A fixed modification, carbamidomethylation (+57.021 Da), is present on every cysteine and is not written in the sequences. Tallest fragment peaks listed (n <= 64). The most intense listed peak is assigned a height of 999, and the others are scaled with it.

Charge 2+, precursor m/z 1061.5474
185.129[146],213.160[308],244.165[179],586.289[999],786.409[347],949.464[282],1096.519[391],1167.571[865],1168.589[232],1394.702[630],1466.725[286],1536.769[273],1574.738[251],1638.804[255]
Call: ALATQTAANLAFYSLPENAR, 90%
Monoisotopic mass: 2121.0855 Da
Matched intensity: 72%
Cleavages seen: 8 of 19
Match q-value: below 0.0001
Source protein: Type IV pilus biogenesis factor PilY1 (pilY1, Q9HVM8)
Protein's organism: Pseudomonas aeruginosa
Interpreted peaks:
- 185.13: b2
- 586.29: y5
- 786.41: y7
- 949.46: y8
- 1096.52: y9
- 1167.57: y10
- 1394.70: y12
- 1536.77: y14

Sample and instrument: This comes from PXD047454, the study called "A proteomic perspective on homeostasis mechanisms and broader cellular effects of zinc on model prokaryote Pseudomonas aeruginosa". The sample comes from Pseudomonas aeruginosa PAO1. Experimental condition: material: cells; medium: M9 minimal medium; time: 16 h (mid-log phase). Protein digestion was performed with trypsin. Mass spectrometer: Q Exactive.